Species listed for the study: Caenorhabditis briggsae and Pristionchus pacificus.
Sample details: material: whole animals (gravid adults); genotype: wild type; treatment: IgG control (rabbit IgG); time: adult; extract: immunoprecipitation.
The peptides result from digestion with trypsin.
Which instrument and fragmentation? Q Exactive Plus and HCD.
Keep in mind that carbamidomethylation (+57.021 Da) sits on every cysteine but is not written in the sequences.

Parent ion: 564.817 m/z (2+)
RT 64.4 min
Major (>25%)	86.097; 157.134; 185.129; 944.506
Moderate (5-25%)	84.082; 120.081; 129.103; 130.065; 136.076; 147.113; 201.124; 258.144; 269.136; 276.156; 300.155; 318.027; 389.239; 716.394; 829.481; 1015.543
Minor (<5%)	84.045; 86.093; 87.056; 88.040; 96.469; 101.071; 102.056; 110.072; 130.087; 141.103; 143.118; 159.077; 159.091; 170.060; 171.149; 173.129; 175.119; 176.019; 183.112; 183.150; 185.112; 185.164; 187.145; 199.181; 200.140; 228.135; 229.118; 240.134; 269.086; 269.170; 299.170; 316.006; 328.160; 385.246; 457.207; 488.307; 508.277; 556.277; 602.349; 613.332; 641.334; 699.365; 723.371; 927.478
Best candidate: LADLNNVIEK
P(correct): 0.99
Modified residues: none; Formula: C49H85N13O17; Calculated mass: 1127.6186 Da; Intensity explained: 80%; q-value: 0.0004; Taxon: Pristionchus pacificus
Peak assignments:
84.045,immonium E-H2O
84.082,immonium K-NH3
86.097,immonium L/I
87.056,immonium N
88.040,immonium D
102.056,immonium E
129.103,y1-H2O
130.087,y1-NH3
147.113,y1
157.134,a2
185.129,b2
200.140,internal-LN-CO
201.124,internal-DL-CO
228.135,internal-LN
229.118,internal-DL
258.144,y2-H2O
276.156,y2
300.155,b3
328.160,internal-NNV
389.239,y3
457.207,internal-DLNN
488.307,y4
508.277,y9^2+
602.349,y5
613.332,a6
641.334,b6
699.365,y6-NH3
716.394,y6
723.371,b7-NH3
829.481,y7
927.478,y8-NH3
944.506,y8
1015.543,y9